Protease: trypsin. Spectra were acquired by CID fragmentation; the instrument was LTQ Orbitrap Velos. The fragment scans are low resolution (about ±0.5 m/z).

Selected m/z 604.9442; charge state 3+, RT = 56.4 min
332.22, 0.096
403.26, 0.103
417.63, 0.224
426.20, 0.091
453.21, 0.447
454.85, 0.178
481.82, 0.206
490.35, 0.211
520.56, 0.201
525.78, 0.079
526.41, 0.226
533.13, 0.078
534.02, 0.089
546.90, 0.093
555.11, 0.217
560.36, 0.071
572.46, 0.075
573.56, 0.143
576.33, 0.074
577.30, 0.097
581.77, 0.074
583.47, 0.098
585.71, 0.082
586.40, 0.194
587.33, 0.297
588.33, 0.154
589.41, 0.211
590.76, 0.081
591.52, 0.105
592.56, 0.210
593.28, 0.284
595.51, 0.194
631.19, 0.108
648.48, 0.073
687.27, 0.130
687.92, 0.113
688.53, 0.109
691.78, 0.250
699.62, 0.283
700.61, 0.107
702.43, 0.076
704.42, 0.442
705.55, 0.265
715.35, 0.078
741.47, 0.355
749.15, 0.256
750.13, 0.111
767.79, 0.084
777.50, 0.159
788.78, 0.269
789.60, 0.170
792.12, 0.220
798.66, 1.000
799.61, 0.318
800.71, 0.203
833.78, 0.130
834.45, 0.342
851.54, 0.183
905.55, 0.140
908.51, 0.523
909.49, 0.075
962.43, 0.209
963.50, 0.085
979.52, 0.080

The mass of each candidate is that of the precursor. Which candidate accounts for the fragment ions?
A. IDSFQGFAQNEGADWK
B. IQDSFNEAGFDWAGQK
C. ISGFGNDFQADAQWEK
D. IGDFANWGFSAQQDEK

B, i.e. IQDSFNEAGFDWAGQK. The b and y ion matches total 6 for A, 16 for B, 4 for C and 1 for D.

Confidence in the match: 0.99
Ion assignments:
ion	m/z
y3	332.22
y4	403.26
b8^2	453.21
y8^2	454.85
y9^2	490.35
y5-NH3	572.46
y5	589.41
y6	704.42
y6 M+1	705.55
b13^2	741.47
b7	834.45
y7	851.54
b8	905.55
y8	908.51
y8 M+1	909.49
b9	962.43
b9 M+1	963.50
y9	979.52